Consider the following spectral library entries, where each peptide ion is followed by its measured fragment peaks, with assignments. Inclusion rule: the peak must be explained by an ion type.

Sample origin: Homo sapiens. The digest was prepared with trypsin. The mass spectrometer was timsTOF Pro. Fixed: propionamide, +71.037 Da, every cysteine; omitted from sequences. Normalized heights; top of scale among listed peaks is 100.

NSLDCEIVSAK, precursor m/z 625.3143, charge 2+
mz:297.157, y:12, ion:b3-H2O; mz:305.182, y:18, ion:y3; mz:316.152, y:4, ion:internal-SLD; mz:403.168, y:4, ion:internal-LDC; mz:404.251, y:25, ion:y4;
mz:417.182, y:7, ion:internal-CEI; mz:419.124, y:12, ion:internal-DCE; mz:517.335, y:32, ion:y5; mz:524.775, y:5, ion:y9^2; mz:532.210, y:16, ion:internal-LDCE;
mz:646.378, y:11, ion:y6; mz:716.260, y:4, ion:b6-NH3; mz:802.410, y:5, ion:y7-H2O; mz:820.423, y:64, ion:y7; mz:829.346, y:7, ion:b7-NH3;
mz:846.366, y:5, ion:b7; mz:917.431, y:11, ion:y8-H2O; mz:935.446, y:100, ion:y8; mz:945.433, y:6, ion:b8; mz:1048.534, y:40, ion:y9
Probability: 0.99

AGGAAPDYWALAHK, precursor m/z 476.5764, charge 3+
mz:284.170, y:4, ion:y2; mz:328.164, y:4, ion:b5; mz:350.150, y:6, ion:internal-YW; mz:355.212, y:10, ion:y3; mz:376.151, y:8, ion:internal-PDY;
mz:468.297, y:21, ion:y4; mz:539.330, y:38, ion:y5; mz:562.232, y:4, ion:internal-PDYW; mz:577.300, y:10, ion:y10-H2O^2; mz:633.265, y:15, ion:internal-PDYWA;
mz:725.409, y:30, ion:y6; mz:746.347, y:3, ion:internal-PDYWAL; mz:888.468, y:13, ion:y7; mz:1003.494, y:11, ion:y8; mz:1082.544, y:9, ion:y9-H2O;
mz:1100.557, y:100, ion:y9; mz:1171.596, y:9, ion:y10
Probability: 0.99